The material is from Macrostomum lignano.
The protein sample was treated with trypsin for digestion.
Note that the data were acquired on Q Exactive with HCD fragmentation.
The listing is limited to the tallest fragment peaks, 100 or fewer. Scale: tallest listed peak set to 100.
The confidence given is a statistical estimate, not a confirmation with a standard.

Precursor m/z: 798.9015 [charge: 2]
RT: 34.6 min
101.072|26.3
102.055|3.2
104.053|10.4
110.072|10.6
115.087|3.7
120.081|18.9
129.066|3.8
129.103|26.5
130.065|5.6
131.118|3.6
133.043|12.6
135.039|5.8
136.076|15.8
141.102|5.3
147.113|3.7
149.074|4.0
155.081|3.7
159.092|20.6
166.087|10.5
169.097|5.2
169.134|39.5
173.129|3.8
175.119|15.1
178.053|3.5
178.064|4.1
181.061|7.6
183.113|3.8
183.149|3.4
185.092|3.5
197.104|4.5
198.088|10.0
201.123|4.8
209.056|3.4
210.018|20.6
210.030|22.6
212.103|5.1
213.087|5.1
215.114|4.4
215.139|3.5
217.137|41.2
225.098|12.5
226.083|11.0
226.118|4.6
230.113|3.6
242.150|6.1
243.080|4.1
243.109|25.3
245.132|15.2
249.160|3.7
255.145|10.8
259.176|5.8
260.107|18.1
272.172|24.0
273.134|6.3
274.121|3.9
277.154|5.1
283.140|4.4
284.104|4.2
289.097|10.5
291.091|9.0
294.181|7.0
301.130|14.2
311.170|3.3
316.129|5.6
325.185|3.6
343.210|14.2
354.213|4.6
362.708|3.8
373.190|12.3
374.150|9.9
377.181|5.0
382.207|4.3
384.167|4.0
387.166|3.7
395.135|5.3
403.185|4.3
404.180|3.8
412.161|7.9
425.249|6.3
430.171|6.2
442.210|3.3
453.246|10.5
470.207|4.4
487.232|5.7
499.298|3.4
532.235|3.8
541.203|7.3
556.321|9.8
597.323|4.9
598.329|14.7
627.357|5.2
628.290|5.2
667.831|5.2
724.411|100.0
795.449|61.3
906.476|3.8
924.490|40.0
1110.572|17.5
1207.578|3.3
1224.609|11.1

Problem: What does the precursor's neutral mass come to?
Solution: Evaluating 2 × (m/z − 1.00728) gives 1595.788 Da.

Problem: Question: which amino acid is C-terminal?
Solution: Arginine (R).

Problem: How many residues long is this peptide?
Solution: It has 15 residues.

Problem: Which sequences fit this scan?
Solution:
1) IMQNWEAPAGGVAPR 99%

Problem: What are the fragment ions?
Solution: 724.411 y8, 795.449 y9, 217.137 a2, 924.490 y10, 101.072 imm. Q, 243.109 int(QN), 272.172 y2, 159.092 imm. W, 260.107 int(MQ), 1110.572 y11, 245.132 b2, 175.119 y1, 343.210 y3, 301.130 int(NW), 373.190 b3, 1224.609 y12, 255.145 y2-NH3, 453.246 int(PAGGVA), 104.053 imm. M, 374.150 int(MQN), 556.321 y6, 412.161 int(NWE-H2O), 425.249 y4-NH3, 273.134 int(NW-CO), 430.171 int(NWE), 487.232 b4, 316.129 int(WE), 141.102 int(AP-CO), 667.831 y13-H2O++, 627.357 y7, 169.097 int(AP), 226.118 int(PAG), 215.114 int(QN-CO), 283.140 int(PAGG), 470.207 b4-NH3, 382.207 int(PAGGV), 129.066 int(AG), 362.708 y8++, 906.476 y10-H2O, 387.166 int(WEA), 325.185 int(GVAP), 499.298 y5, 1207.578 y12-NH3, 102.055 imm. E